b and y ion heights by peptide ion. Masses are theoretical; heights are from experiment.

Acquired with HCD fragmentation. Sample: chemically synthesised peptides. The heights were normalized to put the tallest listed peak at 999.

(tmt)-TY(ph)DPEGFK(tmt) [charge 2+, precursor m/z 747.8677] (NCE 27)
331.218 40 b(1)
376.276 100 y(1)
523.344 20 y(2)
574.248 20 b(2)
580.366 190 y(3)
689.274 999 b(3)
709.408 20 y(4)
806.461 889 y(5)
915.370 120 b(5)
921.488 30 y(6)
972.391 40 b(6)
1119.460 50 b(7)
1164.518 20 y(7)

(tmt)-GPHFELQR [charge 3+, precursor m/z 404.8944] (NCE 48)
175.119 170 y(1)
261.155 60 b(3)(2+)
287.192 999 b(1)
303.178 30 y(2)
384.244 120 b(2)
416.262 50 y(3)
521.303 50 b(3)
545.304 30 y(4)
692.373 20 y(5)

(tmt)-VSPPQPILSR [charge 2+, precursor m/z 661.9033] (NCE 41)
175.119 629 y(1)
262.151 150 y(2)
329.239 929 b(1)
375.235 130 y(3)
405.745 20 y(7)(2+)
416.271 999 b(2)
454.272 70 y(8)(2+)
488.319 30 y(4)
513.323 120 b(3)
585.372 500 y(5)
610.376 10 b(4)
713.430 70 y(6)
738.435 909 b(5)
810.483 390 y(7)
835.488 20 b(6)
907.536 839 y(8)
948.572 80 b(7)
994.568 729 y(9)
1061.656 20 b(8)

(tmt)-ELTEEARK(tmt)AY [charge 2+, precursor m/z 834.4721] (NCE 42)
359.213 999 b(1)
472.297 300 b(2)
573.345 270 b(3)
610.376 300 y(3)
702.387 400 b(4)
708.417 110 b(8)(2+)
831.430 480 b(5)
837.514 390 y(5)
902.467 280 b(6)
966.557 120 y(6)
1058.568 130 b(7)
1196.647 200 y(8)
1309.731 170 y(9)

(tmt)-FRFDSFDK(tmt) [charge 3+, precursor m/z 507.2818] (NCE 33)
267.173 60 b(2)(2+)
319.689 20 y(3)(2+)
340.708 20 b(3)(2+)
376.276 270 y(1)
398.221 999 b(4)(2+)
441.737 50 b(5)(2+)
491.303 280 y(2)
515.271 30 b(6)(2+)
572.303 20 y(7)(2+)
572.785 270 b(7)(2+)
638.371 80 y(3)
725.403 260 y(4)
795.435 20 b(4)
840.430 10 y(5)
987.498 10 y(6)

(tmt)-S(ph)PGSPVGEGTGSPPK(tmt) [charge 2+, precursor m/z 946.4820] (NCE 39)
376.276 440 y(1)
397.169 440 b(1)
473.328 240 y(2)
551.243 50 b(3)
570.381 999 y(3)
627.848 40 y(11)(2+)
638.275 20 b(4)
657.413 90 y(4)
714.435 100 y(5)
748.401 40 y(14)(2+)
815.482 60 y(6)
834.396 50 b(6)
872.504 140 y(7)
1001.547 20 y(8)
1020.460 20 b(8)
1058.568 100 y(9)
1157.636 20 y(10)
1254.689 100 y(11)
1341.721 20 y(12)
1398.743 20 y(13)
1495.795 30 y(14)

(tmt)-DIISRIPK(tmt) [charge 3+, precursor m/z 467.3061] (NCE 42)
237.168 100 y(2)(2+)
345.197 529 b(1)
371.760 20 y(4)(2+)
376.276 320 y(1)
407.753 380 b(5)(2+)
415.276 30 y(5)(2+)
458.281 539 b(2)
471.819 40 y(6)(2+)
473.328 999 y(2)
528.361 250 y(7)(2+)
571.365 320 b(3)
586.413 90 y(3)
658.397 130 b(4)

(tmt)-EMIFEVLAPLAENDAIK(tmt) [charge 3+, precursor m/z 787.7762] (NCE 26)
376.276 559 y(1)
459.758 10 y(6)(2+)
489.360 270 y(2)
490.253 350 b(2)
495.277 20 y(7)(2+)
560.397 260 y(3)
600.345 999 y(9)(2+)
603.337 70 b(3)
635.864 200 y(10)(2+)
675.424 140 y(4)
750.406 60 b(4)
789.467 240 y(5)
879.448 410 b(5)
918.509 310 y(6)
978.517 569 b(6)
989.547 200 y(7)
1091.601 370 b(7)
1102.631 50 y(8)
1162.638 959 b(8)
1199.683 699 y(9)
1270.720 80 y(10)
1372.775 40 b(10)
1383.804 20 y(11)
1443.812 20 b(11)
1572.854 10 b(12)

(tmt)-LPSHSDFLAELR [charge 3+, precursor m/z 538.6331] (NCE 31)
175.119 170 y(1)
288.203 519 y(2)
332.703 450 b(4)(2+)
343.254 210 b(1)
376.219 300 b(5)(2+)
417.246 70 y(3)
433.732 999 b(6)(2+)
440.307 40 b(2)
488.283 450 y(4)
507.266 450 b(7)(2+)
527.339 849 b(3)
544.280 100 y(9)(2+)
563.808 190 b(8)(2+)
599.327 140 b(9)(2+)
601.367 390 y(5)
636.323 70 y(11)(2+)
663.848 110 b(10)(2+)
748.435 470 y(6)
863.462 460 y(7)
866.457 30 b(6)
950.494 729 y(8)

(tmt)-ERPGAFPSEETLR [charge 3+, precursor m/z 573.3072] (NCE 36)
175.119 999 y(1)
258.161 190 b(2)(2+)
288.203 60 y(2)
335.198 40 b(4)(2+)
359.213 70 b(1)
370.716 80 b(5)(2+)
389.251 160 y(3)
416.214 230 y(7)(2+)
444.250 200 b(6)(2+)
492.777 40 b(7)(2+)
515.314 80 b(2)
518.293 210 y(4)
536.293 160 b(8)(2+)
600.814 390 b(9)(2+)
602.304 30 y(11)(2+)
647.336 130 y(5)
665.335 649 b(10)(2+)
680.354 70 y(12)(2+)
715.859 370 b(11)(2+)
734.368 330 y(6)
772.401 160 b(12)(2+)
831.421 829 y(7)
887.494 80 b(6)
978.489 100 y(8)
1049.526 50 y(9)
1106.548 60 y(10)
1203.600 170 y(11)

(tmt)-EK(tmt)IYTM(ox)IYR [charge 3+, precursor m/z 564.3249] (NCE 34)
175.119 999 y(1)
338.182 71 y(2)
358.739 293 b(2)(2+)
359.213 212 b(1)
415.281 383 b(3)(2+)
451.266 61 y(3)
496.813 424 b(4)(2+)
547.337 646 b(5)(2+)
598.302 30 y(4)
620.854 737 b(6)(2+)
666.881 91 y(8)(2+)
677.396 373 b(7)(2+)
758.928 182 b(8)(2+)
862.413 40 y(6)

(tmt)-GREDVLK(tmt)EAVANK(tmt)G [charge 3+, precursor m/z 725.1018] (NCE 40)
344.185 314 b(4)(2+)
433.297 326 y(2)
443.293 225 b(2)
547.340 359 y(3)
572.335 180 b(3)
618.377 988 y(4)
628.890 382 b(7)(2+)
637.895 292 y(8)(2+)
687.362 999 b(4)
693.411 977 b(8)(2+)
717.446 404 y(5)
728.930 831 b(9)(2+)
743.971 595 y(10)(2+)
778.464 270 b(10)(2+)
788.483 517 y(6)
813.983 225 b(11)(2+)
866.006 191 y(12)(2+)
871.004 236 b(12)(2+)
899.515 236 b(6)
917.525 247 y(7)